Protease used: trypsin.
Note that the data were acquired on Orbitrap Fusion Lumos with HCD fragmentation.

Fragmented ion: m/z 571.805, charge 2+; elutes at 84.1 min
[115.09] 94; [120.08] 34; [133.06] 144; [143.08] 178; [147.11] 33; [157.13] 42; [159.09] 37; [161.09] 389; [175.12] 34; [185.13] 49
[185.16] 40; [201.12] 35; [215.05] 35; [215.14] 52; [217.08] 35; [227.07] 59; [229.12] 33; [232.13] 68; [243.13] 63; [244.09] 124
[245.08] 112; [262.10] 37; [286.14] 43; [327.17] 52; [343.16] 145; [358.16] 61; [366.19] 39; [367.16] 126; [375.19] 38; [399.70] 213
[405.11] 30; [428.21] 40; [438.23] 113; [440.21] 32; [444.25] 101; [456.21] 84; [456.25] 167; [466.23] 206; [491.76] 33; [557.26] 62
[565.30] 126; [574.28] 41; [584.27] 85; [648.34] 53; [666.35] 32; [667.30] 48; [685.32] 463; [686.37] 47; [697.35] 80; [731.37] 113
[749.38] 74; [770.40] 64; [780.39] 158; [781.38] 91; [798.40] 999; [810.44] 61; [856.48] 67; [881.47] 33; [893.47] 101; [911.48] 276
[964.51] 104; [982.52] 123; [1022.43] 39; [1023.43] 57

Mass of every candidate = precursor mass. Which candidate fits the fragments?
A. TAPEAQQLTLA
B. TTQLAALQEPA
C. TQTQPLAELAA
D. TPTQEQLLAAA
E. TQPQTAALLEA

Option D. Ion matches (b and y): 0 for A, 1 for B, 2 for C, 8 for D and 1 for E.

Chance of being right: 98%
Peak annotations: 143.08 is y2-H2O | 157.13 is int. LA-CO | 161.09 is y2 | 185.13 is int. LA | 232.13 is y3 | 327.17 is int. PTQ | 428.21 is b4 | 456.21 is int. PTQE | 557.26 is b5 | 584.27 is int. PTQEQ | 667.30 is b6-H2O | 685.32 is b6 | 697.35 is int. PTQEQL | 770.40 is a7 | 780.39 is b7-H2O | 798.40 is b7 | 893.47 is b8-H2O | 911.48 is b8 | 964.51 is b9-H2O | 982.52 is b9